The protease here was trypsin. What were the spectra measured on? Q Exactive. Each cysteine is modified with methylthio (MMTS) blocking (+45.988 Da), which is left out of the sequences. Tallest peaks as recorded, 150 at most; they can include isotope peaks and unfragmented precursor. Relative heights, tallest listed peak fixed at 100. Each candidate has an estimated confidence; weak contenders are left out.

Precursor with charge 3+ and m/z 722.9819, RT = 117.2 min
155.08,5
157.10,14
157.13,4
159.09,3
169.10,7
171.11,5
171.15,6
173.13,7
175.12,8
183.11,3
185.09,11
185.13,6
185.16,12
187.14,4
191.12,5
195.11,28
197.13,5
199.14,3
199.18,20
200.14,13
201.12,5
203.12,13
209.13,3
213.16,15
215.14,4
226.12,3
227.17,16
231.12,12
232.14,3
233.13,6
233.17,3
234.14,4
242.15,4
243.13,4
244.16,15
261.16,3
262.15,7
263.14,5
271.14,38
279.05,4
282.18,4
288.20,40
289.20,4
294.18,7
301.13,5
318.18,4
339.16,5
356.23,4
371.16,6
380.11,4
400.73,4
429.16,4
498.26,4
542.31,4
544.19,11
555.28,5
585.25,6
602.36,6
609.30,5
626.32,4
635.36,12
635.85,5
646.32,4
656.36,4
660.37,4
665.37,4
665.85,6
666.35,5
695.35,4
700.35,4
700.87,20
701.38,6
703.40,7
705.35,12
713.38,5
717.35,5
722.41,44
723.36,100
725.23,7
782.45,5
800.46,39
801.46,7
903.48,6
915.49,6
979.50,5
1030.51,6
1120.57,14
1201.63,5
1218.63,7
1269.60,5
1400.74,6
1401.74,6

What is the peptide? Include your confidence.
MVCETDVPSEDDPTQLVSR [confident, 99%]

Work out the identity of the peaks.
175.12	y1+
203.12	a2+
231.12	b2+
262.15	y2+
380.11	b3+
400.73	y7++
602.36	y5+
703.40	y6+
725.23	b6+
782.45	y7-H2O+
800.46	y7+
801.46	y7+ 13C
915.49	y8+
1030.51	y9+

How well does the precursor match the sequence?
m/z calculated: 722.9832. Resulting error: -1.9 ppm.